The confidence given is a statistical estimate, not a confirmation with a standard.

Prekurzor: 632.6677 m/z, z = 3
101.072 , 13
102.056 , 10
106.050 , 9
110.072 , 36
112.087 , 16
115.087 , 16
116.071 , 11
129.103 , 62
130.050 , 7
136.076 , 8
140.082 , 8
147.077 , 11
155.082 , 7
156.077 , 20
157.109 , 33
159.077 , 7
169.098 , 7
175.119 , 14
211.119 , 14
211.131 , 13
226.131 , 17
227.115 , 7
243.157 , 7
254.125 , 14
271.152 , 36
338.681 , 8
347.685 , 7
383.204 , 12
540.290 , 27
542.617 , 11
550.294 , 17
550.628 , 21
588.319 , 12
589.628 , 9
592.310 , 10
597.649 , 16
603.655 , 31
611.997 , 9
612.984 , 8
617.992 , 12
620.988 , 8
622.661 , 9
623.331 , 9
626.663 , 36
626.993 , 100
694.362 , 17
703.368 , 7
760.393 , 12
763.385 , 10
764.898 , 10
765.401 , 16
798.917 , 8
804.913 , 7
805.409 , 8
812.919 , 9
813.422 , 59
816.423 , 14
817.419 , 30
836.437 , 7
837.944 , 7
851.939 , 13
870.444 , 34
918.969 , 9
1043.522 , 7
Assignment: RNPPASAAASRGPATSRAAS, probability 99%
Modifications: none | Matched intensity: 53% | Cleavages seen: 12 of 19 | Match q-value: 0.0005 | Precursor neutral mass: 1894.981 Da | Termini: one end was not made by the enzyme
Peaks accounted for: {"106.050": "y1", "112.087": "R-NH3 immonium", "155.082": "int GP", "159.077": "y2-H2O", "169.098": "int PA", "243.157": "a2", "254.125": "b2-NH3", "271.152": "b2", "338.681": "b7-H2O++", "347.685": "b7++", "383.204": "b8++", "540.290": "b11++", "542.617": "y18+++", "592.310": "y6", "623.331": "b6", "626.663": "parent-H2O+++", "626.993": "parent-NH3+++", "694.362": "b7", "703.368": "b15++", "760.393": "y8", "764.898": "y17++", "765.401": "b8", "804.913": "y18-NH3++", "805.409": "y18-NH3++ isotope", "813.422": "y18++", "816.423": "b17-NH3++", "817.419": "y9", "836.437": "b9", "851.939": "b18-NH3++", "870.444": "y19++", "1043.522": "y11-NH3"}

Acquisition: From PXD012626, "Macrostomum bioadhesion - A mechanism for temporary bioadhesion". Sample from Macrostomum lignano. Sample conditions: strain: DV1; material: tail tissue; extract: deglycosylated. Protease for the digest: Lys-N. For these measurements the instrument was Q Exactive and fragmentation was done by HCD.